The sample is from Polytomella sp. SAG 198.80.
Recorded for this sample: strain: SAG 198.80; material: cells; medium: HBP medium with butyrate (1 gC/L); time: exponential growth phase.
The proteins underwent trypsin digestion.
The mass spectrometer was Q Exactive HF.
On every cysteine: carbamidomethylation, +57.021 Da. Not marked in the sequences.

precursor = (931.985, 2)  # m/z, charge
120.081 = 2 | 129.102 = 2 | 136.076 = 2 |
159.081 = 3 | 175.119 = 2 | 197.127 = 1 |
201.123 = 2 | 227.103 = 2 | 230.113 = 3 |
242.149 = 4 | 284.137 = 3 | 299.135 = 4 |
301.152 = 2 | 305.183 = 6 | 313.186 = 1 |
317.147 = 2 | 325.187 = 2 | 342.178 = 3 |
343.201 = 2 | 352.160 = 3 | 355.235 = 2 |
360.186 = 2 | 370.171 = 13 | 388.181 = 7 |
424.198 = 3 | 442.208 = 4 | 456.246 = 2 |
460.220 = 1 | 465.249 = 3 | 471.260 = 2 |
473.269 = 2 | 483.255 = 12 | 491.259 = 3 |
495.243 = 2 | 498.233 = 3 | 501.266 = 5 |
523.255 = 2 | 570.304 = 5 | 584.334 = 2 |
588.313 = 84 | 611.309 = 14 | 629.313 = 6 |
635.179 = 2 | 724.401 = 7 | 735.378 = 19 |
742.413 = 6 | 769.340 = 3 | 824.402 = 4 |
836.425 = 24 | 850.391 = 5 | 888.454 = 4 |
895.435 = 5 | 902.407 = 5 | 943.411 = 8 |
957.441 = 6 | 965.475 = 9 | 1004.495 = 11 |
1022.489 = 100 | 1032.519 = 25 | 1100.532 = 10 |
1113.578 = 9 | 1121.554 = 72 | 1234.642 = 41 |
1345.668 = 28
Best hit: SATGALQLVGETFPWSAK
Confidence in the match: secure
Alternative assignments: -
Calculated monoisotopic mass: 1861.9574 Da | Matched intensity: 80% | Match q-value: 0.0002 | Protein match: Thioredoxin domain-containing protein (PPAR00522_LOCUS5317, A0A7S0UQ79) | Residues whose order the peaks leave open: A2-G4, S16-K18
Matched peaks:
y(3) 305.183
y(4) 491.259
y(5) 588.313
y(6) 735.378
y(7) 836.425
y(8) 965.475
y(9) 1022.489
y(10) 1121.554
y(11) 1234.642
y(17)++ 888.454
b(4) 317.147
b(5) 388.181
b(6) 501.266
b(8) 742.413
y(1)-H2O 129.102
y(2)-NH3 201.123
y(5)-H2O 570.304
y(9)-H2O 1004.495
y(12)-NH3 1345.668
b(4)-H2O 299.135
b(5)-H2O 370.171
b(6)-H2O 483.255
b(7)-H2O 611.309
b(8)-H2O 724.401
a(5) 360.186
a(6) 473.269
internal ATG 230.113
internal LQ 242.149
internal PW 284.137
internal ATGA 301.152
internal ALQ 313.186
internal LQL 355.235
internal PWSA 442.208
F immonium 120.081